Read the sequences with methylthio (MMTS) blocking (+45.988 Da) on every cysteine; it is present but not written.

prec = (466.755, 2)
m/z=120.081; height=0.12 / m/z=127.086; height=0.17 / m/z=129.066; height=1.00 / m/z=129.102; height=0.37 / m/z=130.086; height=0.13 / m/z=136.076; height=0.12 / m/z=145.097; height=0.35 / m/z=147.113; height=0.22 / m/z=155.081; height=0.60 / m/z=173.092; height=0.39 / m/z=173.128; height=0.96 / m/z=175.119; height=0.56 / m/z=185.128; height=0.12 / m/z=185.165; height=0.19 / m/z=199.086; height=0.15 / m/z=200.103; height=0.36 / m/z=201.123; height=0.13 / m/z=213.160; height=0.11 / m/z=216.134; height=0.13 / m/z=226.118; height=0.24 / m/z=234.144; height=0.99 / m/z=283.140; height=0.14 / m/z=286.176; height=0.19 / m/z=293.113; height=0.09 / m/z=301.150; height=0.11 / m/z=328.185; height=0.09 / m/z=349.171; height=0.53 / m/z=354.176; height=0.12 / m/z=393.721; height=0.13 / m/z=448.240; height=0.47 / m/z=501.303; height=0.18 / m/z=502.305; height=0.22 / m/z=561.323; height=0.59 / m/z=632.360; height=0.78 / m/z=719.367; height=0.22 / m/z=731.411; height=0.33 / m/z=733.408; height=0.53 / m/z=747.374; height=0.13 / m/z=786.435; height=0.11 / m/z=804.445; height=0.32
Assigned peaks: 129.07: b_2, 129.10: y_1-H2O, 130.09: y_1-NH3, 145.10: internal AT-CO, 147.11: y_1, 155.08: internal AT-H2O, 173.09: internal AT, 185.13: internal AL, 185.17: internal LV-CO, 200.10: b_3, 213.16: internal LV, 216.13: y_2-H2O, 234.14: y_2, 283.14: b_4-H2O, 286.18: internal TAL, 301.15: b_4, 328.19: internal LVD, 349.17: y_3, 354.18: b_5-H2O, 393.72: y_8-H2O++, 448.24: y_4, 561.32: y_5, 632.36: y_6, 733.41: y_7, 786.44: y_8-H2O, 804.45: y_8
First choice: GAATALVDSK
How sure: 99%
Mods: none | Formula: C39H69N11O15 | Calculated mass: 931.4975 Da | Share of listed intensity explained: 72% | Bond coverage: 8 of 9 | Source protein: Nop domain-containing protein (AXG93_3105s1200, A0A176WKQ4) | Organism: Marchantia polymorpha

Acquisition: The sample originates from Marchantia polymorpha. The digest was prepared with trypsin. Instrument: Orbitrap Exploris 480 (fragmentation by HCD).